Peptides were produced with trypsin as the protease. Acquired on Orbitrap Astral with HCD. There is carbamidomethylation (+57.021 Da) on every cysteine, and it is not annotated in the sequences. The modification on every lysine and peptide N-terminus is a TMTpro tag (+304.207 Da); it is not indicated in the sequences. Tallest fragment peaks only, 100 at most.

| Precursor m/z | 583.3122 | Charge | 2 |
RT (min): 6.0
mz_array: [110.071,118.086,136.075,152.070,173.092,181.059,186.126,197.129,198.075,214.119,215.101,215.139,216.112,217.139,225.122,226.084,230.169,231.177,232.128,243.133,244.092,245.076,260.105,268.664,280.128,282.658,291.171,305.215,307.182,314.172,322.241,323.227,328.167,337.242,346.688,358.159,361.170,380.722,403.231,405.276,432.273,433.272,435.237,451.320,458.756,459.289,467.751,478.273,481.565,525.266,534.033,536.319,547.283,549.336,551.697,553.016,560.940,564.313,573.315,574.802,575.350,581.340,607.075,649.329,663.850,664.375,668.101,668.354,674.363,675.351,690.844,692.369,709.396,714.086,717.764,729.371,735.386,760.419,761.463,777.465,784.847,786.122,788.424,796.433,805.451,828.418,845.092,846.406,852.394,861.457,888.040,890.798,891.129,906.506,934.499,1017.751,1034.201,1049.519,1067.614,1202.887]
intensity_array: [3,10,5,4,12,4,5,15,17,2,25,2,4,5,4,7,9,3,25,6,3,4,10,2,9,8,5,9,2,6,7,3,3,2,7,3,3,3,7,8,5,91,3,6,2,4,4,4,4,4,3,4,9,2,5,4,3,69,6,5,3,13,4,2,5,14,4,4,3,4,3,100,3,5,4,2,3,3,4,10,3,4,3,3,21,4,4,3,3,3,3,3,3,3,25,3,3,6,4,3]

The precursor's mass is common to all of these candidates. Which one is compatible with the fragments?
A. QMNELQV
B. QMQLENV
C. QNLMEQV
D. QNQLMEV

Answer: B
b and y ions matched in the spectrum: 3 for A, 8 for B, 2 for C and 2 for D.

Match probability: 0.99
Interpreted peaks:
  118.09 y1+
  232.13 y2+
  361.17 y3+
  433.27 b1+
  564.31 b2+
  692.37 b3+
  805.45 b4+
  934.50 b5+
  214.12 y2-H2O+
  215.10 y2-NH3+
  547.28 b2-NH3+
  674.36 b3-H2O+
  788.42 b4-NH3+
  405.28 a1+
  536.32 a2+
  664.38 a3+
  574.80 p-NH3++
  215.14 internal LE-CO
  225.12 internal LE-H2O
  243.13 internal LE
  244.09 internal EN
  260.11 internal MQ
  305.22 cleaved tag